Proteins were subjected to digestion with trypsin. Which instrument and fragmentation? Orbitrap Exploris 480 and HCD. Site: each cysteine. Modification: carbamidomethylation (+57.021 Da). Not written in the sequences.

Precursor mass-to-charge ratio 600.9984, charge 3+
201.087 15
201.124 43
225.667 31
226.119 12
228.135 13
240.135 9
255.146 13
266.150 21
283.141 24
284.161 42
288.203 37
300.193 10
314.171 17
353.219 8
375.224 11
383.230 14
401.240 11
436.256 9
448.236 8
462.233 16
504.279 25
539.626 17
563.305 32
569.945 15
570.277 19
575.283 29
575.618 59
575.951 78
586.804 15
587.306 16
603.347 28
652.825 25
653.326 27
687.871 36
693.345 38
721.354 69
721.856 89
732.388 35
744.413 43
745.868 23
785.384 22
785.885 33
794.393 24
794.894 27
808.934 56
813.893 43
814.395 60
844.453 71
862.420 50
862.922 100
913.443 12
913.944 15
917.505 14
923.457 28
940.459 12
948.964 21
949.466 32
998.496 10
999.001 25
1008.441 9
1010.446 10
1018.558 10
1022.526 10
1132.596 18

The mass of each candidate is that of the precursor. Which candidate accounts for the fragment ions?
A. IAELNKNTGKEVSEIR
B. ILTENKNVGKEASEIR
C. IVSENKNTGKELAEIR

The peptide is IAELNKNTGKEVSEIR (A). For the b and y ions, the match counts are 12 for A, 3 for B and 3 for C.

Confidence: 0.99
Annotated peaks:
288.203: y2
504.279: y4
603.347: y5
732.388: y6
917.505: y8
1018.558: y9
1132.596: y10
687.871: y12^2+
744.413: y13^2+
808.934: y14^2+
539.626: y14^3+
844.453: y15^2+
563.305: y15^3+
314.171: b3